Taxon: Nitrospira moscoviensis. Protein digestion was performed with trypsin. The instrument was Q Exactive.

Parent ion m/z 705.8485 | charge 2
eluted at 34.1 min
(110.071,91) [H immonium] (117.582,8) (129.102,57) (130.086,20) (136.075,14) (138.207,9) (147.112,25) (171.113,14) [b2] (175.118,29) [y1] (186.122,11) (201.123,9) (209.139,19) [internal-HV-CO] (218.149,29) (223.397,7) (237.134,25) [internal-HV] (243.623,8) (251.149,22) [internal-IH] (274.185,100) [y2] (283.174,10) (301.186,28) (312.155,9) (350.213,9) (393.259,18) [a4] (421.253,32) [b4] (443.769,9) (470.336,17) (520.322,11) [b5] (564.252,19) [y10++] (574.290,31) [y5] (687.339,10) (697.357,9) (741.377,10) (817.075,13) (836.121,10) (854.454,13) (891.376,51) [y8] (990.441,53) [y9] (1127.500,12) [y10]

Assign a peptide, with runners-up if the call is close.
* GLIHVSDDGQDVR [confident, 99%]